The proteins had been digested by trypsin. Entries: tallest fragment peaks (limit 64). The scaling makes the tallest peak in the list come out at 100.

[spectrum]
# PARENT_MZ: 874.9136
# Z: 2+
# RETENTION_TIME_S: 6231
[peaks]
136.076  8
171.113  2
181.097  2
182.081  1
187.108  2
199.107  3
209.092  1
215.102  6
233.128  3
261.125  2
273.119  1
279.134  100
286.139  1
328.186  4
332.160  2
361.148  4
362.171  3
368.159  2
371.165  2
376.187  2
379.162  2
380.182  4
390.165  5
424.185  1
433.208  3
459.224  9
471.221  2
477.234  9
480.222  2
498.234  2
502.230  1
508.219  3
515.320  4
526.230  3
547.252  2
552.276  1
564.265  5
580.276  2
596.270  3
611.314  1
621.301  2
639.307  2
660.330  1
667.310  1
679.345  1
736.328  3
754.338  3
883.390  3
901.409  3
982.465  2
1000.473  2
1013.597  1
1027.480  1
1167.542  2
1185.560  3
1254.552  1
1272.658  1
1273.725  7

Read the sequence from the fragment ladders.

A precursor at m/z 874.9136 with charge 2+ means a neutral mass of 1747.813 Da.

The y series is read from the C-terminus and starts from water plus a proton (19.018):
y1 182.081: +163.063 = Y
y2 279.134: +97.053 = P
y3 380.182: +101.048 = T
y4 477.234: +97.052 = P
y5 564.265: +87.031 = S
Subtract the last y ion from the whole peptide (MH+): 1184.55 = a gap, not read here

The b series is read from the N-terminus and starts from a proton (1.007):
b(n) 379.162: +378.155 = a gap, not read here
b(n) 526.230: +147.068 = F
b(n) 639.307: +113.077 = L/I
b(n) 754.338: +115.031 = D
b(n) 901.409: +147.071 = F
b(n) 1000.473: +99.064 = V
b(n) 1185.560: +185.087 = possibly A + N, or G + Q (order not shown)

So far the sequence reads [378.155]FLDFV[185.087]SPTPY, with masses in place of the unread parts. I and L are not distinguished.

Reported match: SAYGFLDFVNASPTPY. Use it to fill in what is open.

SAYG weighs 378.154, for the gap of 378.155.
NA weighs 185.080, for the gap of 185.087.
Its calculated mass is 1747.809 Da, and the precursor gives 1747.813.

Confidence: 0.99
Peaks accounted for: 182.081 [y1], 279.134 [y2], 380.182 [y3], 477.234 [y4], 564.265 [y5], 379.162 [b4], 526.230 [b5], 639.307 [b6], 754.338 [b7], 901.409 [b8], 1000.473 [b9], 1185.560 [b11], 261.125 [y2-H2O], 362.171 [y3-H2O], 459.224 [y4-H2O], 361.148 [b4-H2O], 508.219 [b5-H2O], 621.301 [b6-H2O], 736.328 [b7-H2O], 883.390 [b8-H2O], 982.465 [b9-H2O], 1167.542 [b11-H2O], 498.234 [a5], 611.314 [a6], 171.113 [internal-PT-CO], 181.097 [internal-PT-H2O], 199.107 [internal-PT], 273.119 [internal-NAS], 286.139 [internal-SPT], 368.159 [internal-YGF], 376.187 [internal-FLD], 433.208 [internal-GFLD], 136.076 [Y immonium]